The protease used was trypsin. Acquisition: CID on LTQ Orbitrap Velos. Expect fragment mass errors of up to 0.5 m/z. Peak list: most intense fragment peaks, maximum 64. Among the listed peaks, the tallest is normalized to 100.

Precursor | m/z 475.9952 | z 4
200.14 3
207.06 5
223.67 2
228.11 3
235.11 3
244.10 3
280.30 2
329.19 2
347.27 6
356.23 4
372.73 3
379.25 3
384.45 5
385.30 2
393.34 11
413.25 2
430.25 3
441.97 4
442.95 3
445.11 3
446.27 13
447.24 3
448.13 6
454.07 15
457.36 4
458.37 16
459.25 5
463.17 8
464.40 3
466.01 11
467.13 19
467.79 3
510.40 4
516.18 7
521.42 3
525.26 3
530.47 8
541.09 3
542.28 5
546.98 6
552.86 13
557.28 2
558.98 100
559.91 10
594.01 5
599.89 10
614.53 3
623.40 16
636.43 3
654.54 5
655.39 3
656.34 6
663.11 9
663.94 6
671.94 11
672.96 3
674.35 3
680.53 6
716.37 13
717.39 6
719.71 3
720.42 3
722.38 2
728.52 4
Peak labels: 347.27 y3 | 446.27 y4 | 466.01 y9(2+) | 558.98 y11(2+) | 623.40 y12(2+) | 454.07 y13(3+) | 356.23 b3 | 413.25 b4 | 656.34 b6 | 393.34 b7(2+) | 671.94 b13(2+) | 447.24 y4 isotope
Shortlist:
1. NLQGENEGEDKGAIVTVK - firm
Modifications: none | Calculated mass: 1899.9538 Da | Precursor error: -1.1 ppm | Explained intensity: 43% | Bonds covered: 9 of 17 | Neutral mass: 1899.952 Da | Residues whose order the peaks leave open: N1-Q3, G8-E9, D10-A13, T16-K18